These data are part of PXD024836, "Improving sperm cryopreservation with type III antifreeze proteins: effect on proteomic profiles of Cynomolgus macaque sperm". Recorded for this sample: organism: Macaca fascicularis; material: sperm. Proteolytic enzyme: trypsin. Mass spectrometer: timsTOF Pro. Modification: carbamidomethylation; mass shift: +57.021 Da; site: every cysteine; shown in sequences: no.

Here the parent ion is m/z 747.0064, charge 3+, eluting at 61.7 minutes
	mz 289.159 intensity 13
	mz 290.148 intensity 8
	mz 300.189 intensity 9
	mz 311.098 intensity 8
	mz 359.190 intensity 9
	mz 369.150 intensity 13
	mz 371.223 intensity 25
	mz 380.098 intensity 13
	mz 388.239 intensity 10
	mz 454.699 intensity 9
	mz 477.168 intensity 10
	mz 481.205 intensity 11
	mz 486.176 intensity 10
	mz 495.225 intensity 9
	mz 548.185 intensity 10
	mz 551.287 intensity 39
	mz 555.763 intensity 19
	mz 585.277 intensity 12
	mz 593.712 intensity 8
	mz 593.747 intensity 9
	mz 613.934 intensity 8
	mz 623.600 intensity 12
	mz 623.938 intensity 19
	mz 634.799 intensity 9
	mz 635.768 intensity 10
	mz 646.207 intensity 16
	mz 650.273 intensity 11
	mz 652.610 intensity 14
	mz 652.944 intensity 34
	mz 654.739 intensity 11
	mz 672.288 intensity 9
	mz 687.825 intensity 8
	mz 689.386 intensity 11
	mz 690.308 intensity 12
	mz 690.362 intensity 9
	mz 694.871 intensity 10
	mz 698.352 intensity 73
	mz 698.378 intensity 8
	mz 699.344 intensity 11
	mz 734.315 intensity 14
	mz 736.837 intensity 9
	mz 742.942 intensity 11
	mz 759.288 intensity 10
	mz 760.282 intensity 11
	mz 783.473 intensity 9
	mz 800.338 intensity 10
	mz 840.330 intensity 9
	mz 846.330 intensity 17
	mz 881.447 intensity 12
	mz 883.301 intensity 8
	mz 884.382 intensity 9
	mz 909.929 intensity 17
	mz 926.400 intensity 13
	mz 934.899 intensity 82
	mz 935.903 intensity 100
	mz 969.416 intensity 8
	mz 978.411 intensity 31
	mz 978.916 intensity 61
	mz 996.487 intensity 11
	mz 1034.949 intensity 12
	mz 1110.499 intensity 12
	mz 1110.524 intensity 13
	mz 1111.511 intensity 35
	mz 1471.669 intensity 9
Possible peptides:
1) AVISPDGECSIDD[-18.0106]LSFYVNR	0.10
2) AVISPDGECSID[-18.0106]DLSFYVNR	0.10
3) AVISPDGECSIDDLS[-18.0106]FYVNR	0.10
Same sequence; the site is what is uncertain.
Neutral mass: 2237.997 Da
Assigned peaks (first sequence): 289.159 [y2], 551.287 [y4], 698.352 [y5], 1110.524 [y9], 555.763 [y9 2+], 800.338 [y13 2+], 934.899 [y16 2+], 978.411 [y17 2+], 652.610 [y17 3+], 1034.949 [y18 2+], 690.308 [y18 3+], 371.223 [b4], 881.447 [y7-NH3], 926.400 [y16-NH3 2+], 969.416 [y17-H2O 2+], 1111.511 [b11-H2O], 300.189 [VIS internal], 646.207 [PDGECS internal], 978.916 [y17 2+ iso1]